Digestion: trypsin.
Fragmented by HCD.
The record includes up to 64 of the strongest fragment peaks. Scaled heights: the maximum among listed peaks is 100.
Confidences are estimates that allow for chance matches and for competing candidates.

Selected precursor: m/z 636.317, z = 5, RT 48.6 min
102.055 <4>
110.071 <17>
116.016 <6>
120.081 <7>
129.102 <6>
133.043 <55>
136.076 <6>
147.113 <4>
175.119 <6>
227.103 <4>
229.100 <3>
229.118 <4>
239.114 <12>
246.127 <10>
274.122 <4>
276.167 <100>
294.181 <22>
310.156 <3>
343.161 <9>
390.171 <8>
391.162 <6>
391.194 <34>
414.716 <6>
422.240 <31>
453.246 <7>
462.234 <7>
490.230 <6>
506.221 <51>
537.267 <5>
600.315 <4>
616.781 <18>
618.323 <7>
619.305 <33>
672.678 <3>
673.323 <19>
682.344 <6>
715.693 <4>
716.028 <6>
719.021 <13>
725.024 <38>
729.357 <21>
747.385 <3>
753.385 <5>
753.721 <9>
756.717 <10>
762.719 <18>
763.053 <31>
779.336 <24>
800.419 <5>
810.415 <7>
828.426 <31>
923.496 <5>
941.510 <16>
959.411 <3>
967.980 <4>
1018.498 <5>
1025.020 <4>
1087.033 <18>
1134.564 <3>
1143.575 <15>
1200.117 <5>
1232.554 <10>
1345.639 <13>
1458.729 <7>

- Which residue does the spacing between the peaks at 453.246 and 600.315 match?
  Between the peaks lies a gap of 147.069, matching phenylalanine (F), for which the residue mass is 147.068.

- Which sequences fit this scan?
  HTTIFEVLPEKADRDQYELLC(cam)LDN(deam)TR, confident

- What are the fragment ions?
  {"y2": 276.167, "Imm-C(cam)": 133.043, "y4": 506.221, "b18+++": 725.024, "y3": 391.194, "y5": 619.305, "b19+++ isotope": 763.053, "b7": 828.426, "y6": 779.336, "b6": 729.357, "b18++": 1087.033, "b19+++": 762.719, "Imm-H": 110.071, "b8": 941.510, "b19++": 1143.575, "b2": 239.114, "int LC(cam)-CO": 246.127, "y6++": 390.171, "Imm-F": 120.081, "b7-H2O": 810.415, "b4": 453.246, "b7++": 414.716, "Imm-Y": 136.076, "y1": 175.119, "b20+++": 800.419, "b8-H2O": 923.496, "b20++": 1200.117, "Imm-E": 102.055, "int LC(cam)": 274.122, "b5": 600.315, "int EV": 229.118, "int PE": 227.103, "y5++": 310.156}